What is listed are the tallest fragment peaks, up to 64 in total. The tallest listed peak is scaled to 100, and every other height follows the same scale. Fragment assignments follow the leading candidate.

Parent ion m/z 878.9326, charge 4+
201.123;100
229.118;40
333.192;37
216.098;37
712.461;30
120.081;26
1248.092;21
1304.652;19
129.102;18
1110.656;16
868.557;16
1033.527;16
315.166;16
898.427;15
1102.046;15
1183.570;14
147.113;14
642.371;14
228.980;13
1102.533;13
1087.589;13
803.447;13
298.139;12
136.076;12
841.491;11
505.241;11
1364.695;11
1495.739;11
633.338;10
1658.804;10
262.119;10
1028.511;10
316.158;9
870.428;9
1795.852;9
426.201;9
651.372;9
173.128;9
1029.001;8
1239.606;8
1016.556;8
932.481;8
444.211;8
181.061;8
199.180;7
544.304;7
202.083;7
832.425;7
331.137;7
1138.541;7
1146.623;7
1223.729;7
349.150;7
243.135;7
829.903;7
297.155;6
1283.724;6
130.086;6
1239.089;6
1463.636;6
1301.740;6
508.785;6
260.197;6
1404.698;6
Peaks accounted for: nothing assigned
Candidate sequences: none found
Precursor neutral mass: 3511.701 Da

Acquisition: Conditions of this sample: organism: Metallosphaera javensis; material: whole cells; treatment: none (host monoculture). The digesting enzyme was trypsin. Note that the data were acquired on Orbitrap Exploris 480 with HCD fragmentation.